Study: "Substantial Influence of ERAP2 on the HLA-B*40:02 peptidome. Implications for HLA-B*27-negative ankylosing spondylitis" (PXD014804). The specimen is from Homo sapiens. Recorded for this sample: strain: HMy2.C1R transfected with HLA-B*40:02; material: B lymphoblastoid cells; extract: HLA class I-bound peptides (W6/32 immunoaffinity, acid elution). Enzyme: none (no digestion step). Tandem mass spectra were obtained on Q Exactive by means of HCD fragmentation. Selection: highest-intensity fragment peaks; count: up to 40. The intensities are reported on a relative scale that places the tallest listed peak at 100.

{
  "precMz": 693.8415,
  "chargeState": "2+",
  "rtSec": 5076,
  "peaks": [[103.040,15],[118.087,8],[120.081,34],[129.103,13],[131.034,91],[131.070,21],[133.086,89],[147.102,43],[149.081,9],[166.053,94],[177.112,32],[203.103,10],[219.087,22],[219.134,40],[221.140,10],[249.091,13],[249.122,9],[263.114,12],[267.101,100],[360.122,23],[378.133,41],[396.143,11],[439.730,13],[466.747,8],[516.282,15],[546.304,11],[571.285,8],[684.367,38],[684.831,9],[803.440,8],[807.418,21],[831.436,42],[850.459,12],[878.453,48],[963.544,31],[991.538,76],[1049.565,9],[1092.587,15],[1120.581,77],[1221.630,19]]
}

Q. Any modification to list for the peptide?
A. Yes, it has oxidation on M11.

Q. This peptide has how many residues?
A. Peptide length = 11 residues.

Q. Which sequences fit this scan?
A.
- REFLFNAIETM(+15.99) [0.99]

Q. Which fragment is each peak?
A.
120.081 → immonium F
166.053 → y1
203.103 → y2-CH4SO
249.091 → y2-H2O
267.101 → y2
378.133 → y3-H2O
396.143 → y3
439.730 → b7 2+
546.304 → b4
684.831 → precursor-H2O 2+
807.418 → b6
850.459 → a7
878.453 → b7
963.544 → a8
991.538 → b8
1092.587 → a9
1120.581 → b9
1221.630 → b10

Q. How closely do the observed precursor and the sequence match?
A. Taking 693.8397 as the calculated m/z, the error equals +2.5 ppm.

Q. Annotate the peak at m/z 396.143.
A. That peak, m/z 396.143, is y3: the last 3 residues (ETM), charge 1+.

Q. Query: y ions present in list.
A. y1, y2 and y3.